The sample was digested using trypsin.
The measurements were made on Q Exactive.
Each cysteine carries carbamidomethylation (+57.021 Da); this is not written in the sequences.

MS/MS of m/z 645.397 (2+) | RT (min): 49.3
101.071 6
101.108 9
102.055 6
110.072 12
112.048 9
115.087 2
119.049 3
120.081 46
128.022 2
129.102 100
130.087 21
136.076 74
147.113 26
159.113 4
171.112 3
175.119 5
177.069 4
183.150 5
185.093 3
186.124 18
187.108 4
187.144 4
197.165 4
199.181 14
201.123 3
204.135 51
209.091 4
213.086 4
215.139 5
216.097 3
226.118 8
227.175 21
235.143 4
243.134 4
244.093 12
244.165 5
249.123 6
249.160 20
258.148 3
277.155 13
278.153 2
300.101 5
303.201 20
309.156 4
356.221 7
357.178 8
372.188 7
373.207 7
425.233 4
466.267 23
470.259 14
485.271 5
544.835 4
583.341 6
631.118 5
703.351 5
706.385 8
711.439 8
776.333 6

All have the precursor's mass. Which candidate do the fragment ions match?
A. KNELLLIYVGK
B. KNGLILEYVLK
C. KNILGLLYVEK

(A)

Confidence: 0.99
Marked peaks: 101.11 -> a1 | 102.06 -> imm(E) | 129.10 -> y1-H2O | 130.09 -> y1-NH3 | 136.08 -> imm(Y) | 147.11 -> y1 | 186.12 -> y2-H2O | 187.11 -> y2-NH3 | 204.14 -> y2 | 226.12 -> b2-NH3 | 303.20 -> y3 | 356.22 -> b6(2+) | 357.18 -> internal-NEL | 372.19 -> b3 | 466.27 -> y4 | 470.26 -> internal-NELL | 485.27 -> b4 | 711.44 -> b6